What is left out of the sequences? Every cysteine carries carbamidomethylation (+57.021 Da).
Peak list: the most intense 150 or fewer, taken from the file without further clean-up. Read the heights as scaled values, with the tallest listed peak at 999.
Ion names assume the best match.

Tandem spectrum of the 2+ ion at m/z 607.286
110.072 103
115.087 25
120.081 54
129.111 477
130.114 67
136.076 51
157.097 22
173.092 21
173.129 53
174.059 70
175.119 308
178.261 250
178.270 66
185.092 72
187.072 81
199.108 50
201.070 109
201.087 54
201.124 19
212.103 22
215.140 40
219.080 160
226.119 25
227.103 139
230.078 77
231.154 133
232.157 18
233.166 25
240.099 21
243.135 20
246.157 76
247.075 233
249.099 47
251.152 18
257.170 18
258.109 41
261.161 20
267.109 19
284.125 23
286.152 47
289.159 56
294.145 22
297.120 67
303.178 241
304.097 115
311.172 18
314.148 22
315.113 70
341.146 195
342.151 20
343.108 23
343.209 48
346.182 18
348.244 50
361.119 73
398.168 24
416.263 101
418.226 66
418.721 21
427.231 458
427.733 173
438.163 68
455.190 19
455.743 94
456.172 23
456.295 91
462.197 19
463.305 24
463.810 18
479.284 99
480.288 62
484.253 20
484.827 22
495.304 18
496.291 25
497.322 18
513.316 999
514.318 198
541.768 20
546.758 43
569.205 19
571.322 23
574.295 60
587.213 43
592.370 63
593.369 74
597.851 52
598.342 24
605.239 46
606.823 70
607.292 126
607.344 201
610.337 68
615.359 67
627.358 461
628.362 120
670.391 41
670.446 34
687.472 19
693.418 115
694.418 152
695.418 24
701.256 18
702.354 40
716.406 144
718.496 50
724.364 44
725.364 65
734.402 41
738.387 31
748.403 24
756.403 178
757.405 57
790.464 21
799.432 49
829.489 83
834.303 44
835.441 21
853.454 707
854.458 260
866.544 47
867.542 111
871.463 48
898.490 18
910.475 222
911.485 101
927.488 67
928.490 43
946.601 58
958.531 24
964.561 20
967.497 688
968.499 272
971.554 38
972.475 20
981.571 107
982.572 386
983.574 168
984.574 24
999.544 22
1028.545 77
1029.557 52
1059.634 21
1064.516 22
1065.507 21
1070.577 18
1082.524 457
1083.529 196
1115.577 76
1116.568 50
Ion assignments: 175.119 (y1), 246.157 (y2), 303.178 (y3), 416.263 (y4), 513.316 (y5), 627.358 (y6), 756.403 (y7), 853.454 (y8), 427.231 (y8++), 910.475 (y9), 455.743 (y9++), 967.497 (y10), 484.253 (y10++), 1082.524 (y11), 541.768 (y11++), 247.075 (b2), 304.097 (b3), 361.119 (b4), 587.213 (b6), 701.256 (b7), 286.152 (y3-NH3), 496.291 (y5-NH3), 610.337 (y6-NH3), 738.387 (y7-H2O), 835.441 (y8-H2O), 418.226 (y8-H2O++), 418.721 (y8-NH3++), 1064.516 (y11-H2O), 343.108 (b4-H2O), 569.205 (b6-H2O), 219.080 (a2), 199.108 (int. PE-CO), 212.103 (int. NP), 227.103 (int. PE), 230.078 (int. DGG), 284.125 (int. GPE), 341.146 (int. PEN), 398.168 (int. GPEN), 342.151 (int. PEN 13C), 427.733 (y8++ 13C), 514.318 (y5 13C), 628.362 (y6 13C), 757.405 (y7 13C), 854.458 (y8 13C), 911.485 (y9 13C), 968.499 (y10 13C), 1083.529 (y11 13C)
Best match: MDGGPENPLGAR [secure]
Modified residues: none | Elemental formula: C49H80N16O18S | Matched intensity: 56% | Species: Rhizobium etli | Observed mass: 1212.557 Da

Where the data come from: This one is from Rhizobium etli CFN 42. The protein sample was treated with trypsin for digestion. The instrument was LTQ, and the fragmentation method was HCD.